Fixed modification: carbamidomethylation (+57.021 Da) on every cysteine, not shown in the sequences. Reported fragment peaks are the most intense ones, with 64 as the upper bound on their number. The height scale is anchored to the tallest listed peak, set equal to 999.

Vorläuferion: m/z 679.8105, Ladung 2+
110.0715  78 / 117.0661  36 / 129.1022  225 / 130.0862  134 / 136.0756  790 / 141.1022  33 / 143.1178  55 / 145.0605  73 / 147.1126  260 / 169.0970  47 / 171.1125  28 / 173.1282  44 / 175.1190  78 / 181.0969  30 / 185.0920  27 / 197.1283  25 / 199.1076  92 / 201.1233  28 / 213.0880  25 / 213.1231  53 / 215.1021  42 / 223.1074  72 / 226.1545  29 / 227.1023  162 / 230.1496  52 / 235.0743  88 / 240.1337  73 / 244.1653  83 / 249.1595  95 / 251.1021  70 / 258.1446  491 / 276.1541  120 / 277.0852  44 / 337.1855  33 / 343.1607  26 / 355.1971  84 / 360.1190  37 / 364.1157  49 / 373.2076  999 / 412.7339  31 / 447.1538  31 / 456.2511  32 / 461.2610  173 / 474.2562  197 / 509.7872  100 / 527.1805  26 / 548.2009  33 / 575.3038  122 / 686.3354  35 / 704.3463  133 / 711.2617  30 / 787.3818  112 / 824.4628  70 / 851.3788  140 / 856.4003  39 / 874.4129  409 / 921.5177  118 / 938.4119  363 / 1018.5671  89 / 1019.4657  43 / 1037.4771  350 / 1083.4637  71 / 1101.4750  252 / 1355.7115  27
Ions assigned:
ion	m/z
a2	117.07
y1-H2O	129.10
y1-NH3	130.09
imm. Y	136.08
internal-GI-CO	143.12
b2	145.06
y1	147.11
internal-GI	171.11
internal-TP-H2O	181.10
internal-TP	199.11
internal-YS-CO	223.11
internal-PE	227.10
a3	230.15
internal-SM(ox)	235.07
b3-H2O	240.13
internal-YS	251.10
b3	258.14
y2	276.15
internal-M(ox)E	277.09
y3-H2O	355.20
internal-SM(ox)E	364.12
y3	373.21
y4	474.26
internal-YSM(ox)E	527.18
y5	575.30
y6-H2O	686.34
y6	704.35
y7-CH4SO	787.38
y7	851.38
y8-CH4SO	874.41
y8	938.41
b10-CH4SO	1019.47
y9-CH4SO	1037.48
b10	1083.46
y9	1101.48
Assignment: SGIYSM(ox)ETTPEK 99%
Molecular formula: C57H91N13O23S; Error: -0.5 ppm; Intensity explained: 80%; Bond coverage: 10 of 11

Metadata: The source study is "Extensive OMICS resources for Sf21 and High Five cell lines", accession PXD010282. The study covers Spodoptera frugiperda and Trichoplusia ni. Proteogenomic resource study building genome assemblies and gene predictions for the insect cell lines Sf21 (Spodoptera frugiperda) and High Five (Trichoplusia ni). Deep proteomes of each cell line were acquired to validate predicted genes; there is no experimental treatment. Sample details: strain: Sf21; material: cells; extract: tryptic peptides, high pH reversed-phase prefractionated; method: MaxQuant Andromeda peak list, HCD FTMS. Proteolysis: trypsin. Where isotope peaks gave a fragment's charge, it was converted to its singly charged m/z.